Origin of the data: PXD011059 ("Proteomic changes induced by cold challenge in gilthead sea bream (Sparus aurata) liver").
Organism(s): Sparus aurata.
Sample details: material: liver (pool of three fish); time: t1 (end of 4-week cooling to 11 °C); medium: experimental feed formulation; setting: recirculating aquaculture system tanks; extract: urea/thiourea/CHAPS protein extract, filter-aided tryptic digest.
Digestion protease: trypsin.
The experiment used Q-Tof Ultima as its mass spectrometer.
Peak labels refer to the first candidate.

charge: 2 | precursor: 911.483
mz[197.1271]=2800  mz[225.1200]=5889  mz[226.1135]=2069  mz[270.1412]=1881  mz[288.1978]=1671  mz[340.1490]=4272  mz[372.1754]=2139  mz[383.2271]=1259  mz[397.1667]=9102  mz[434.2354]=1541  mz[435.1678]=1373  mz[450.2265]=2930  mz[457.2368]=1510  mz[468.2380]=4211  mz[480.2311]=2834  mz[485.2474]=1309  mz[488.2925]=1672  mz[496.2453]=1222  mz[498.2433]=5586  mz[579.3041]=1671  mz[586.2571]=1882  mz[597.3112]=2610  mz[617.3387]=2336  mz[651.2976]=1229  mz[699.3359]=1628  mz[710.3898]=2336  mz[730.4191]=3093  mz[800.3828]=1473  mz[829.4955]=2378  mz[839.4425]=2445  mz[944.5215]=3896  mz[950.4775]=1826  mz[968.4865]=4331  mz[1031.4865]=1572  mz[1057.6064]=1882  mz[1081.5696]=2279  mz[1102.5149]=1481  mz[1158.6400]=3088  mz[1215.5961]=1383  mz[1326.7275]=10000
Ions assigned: y5 (617.3387) | y6 (730.4191) | y7 (829.4955) | y8 (944.5215) | y9 (1057.6064) | y10 (1158.6400) | y12 (1326.7275) | b2 (225.1200) | b3 (340.1490) | b4 (397.1667) | b5 (496.2453) | a2 (197.1271) | a5 (468.2380) | int PAT (270.1412) | int LEE (372.1754) | int PATL (383.2271)
Best hit: (-17.03)-QLDGVPATLDVLEEIVK, 0.99
Modified residues: cyclisation to pyroglutamate on the N-terminus; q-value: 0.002; From protein: (S)-2-hydroxy-acid oxidase (hao1, A0A671VAE1); Species: Sparus aurata; Neutral mass: 1820.951 Da